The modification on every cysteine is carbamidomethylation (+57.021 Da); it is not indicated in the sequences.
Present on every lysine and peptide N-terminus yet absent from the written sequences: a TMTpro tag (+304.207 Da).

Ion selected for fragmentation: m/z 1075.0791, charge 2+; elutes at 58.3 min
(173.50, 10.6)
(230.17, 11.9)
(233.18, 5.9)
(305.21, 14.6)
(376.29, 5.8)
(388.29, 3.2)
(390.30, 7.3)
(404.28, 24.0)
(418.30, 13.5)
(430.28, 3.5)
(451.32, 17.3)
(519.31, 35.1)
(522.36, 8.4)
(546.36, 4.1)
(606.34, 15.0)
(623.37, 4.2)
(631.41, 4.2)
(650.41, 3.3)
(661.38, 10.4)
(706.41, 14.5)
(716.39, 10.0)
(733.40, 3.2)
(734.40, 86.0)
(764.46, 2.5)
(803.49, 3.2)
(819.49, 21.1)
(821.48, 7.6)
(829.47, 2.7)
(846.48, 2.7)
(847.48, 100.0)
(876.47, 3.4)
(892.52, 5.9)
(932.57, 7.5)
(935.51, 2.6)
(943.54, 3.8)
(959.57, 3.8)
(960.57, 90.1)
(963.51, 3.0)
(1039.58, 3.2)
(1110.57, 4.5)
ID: LQDTNSFFAGNQAK
Match probability: 99%
Theoretical neutral mass: 2148.1461 Da | Share of listed intensity explained: 19% | Backbone bonds with an ion: 12 of 13 | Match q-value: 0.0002 | From protein: Calcium/calmodulin-dependent protein kinase II inhibitor 2 (Camk2n2, Q9Z2N6) | Taxon: Rattus norvegicus
Peak labels: [(305.21, "tag ion"), (390.30, "a1"), (418.30, "b1"), (451.32, "y1"), (522.36, "y2"), (546.36, "b2"), (650.41, "y3"), (661.38, "b3"), (764.46, "y4"), (821.48, "y5"), (876.47, "b5"), (892.52, "y6"), (935.51, "a6"), (963.51, "b6"), (1039.58, "y7"), (1110.57, "b7")]

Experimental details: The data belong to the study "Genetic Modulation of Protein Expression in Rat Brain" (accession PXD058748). Organism: Rattus norvegicus. Conditions of this sample: material: whole brain. The sample was digested using trypsin. Spectra were recorded on Orbitrap Fusion using HCD fragmentation.